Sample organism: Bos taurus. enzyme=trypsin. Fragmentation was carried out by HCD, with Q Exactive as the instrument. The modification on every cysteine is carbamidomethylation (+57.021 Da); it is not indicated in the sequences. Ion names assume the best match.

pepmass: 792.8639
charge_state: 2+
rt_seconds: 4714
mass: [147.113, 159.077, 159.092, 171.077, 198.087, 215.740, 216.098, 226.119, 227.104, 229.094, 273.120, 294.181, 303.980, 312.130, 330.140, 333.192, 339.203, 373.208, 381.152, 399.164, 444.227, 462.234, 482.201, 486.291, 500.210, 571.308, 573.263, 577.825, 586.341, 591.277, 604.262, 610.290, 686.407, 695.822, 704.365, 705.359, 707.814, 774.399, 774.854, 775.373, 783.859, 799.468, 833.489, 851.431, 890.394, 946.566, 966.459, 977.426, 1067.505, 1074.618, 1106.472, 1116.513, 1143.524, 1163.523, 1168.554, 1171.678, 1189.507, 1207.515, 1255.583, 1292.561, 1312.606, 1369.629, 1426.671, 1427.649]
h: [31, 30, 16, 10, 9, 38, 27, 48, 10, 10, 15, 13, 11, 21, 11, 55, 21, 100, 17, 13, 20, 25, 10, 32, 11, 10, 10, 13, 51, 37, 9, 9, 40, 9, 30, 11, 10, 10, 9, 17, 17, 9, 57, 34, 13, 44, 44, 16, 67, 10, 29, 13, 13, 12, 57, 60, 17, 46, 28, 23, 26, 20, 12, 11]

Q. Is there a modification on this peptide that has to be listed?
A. Nope.

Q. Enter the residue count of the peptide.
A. Peptide length = 15 residues.

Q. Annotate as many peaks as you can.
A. 147.113 = y1 +K; 333.192 = y2 +W; 462.234 = y3 +E; 591.277 = y4 +E; 704.365 = y5 +L; 851.431 = y6 +F; 966.459 = y7 +D; 1067.505 = y8 +T; 1168.554 = y9 +T; 1255.583 = y10 +S; 1312.606 = y11 +G; 1369.629 = y12 +G; 159.077 = b2 +TG; 216.098 = b3 +G; 273.120 = b4 +G; 330.140 = b5 +G; 444.227 = y3-H2O; 573.263 = y4-H2O; 198.087 = b3-H2O; 312.130 = b5-H2O; 399.164 = b6-H2O; 500.210 = b7-H2O; 783.859 = prec-H2O 2+; 229.094 = internal GGGG; 159.092 = imm(W)

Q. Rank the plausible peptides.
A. TGGGGSTTDFLEEWK
How sure: very high
Likely also present: KIEEAM[Oxidation]DGSETPQLFTVLPEK, charge 3, m/z 793.40; its peaks: 373.208 = y3; 486.291 = y4; 571.308 = b5; 686.407 = y6; 890.394 = b8; 946.566 = y8; 977.426 = b9; 1074.618 = y9; 1106.472 = b10; 1171.678 = y10; 1207.515 = b11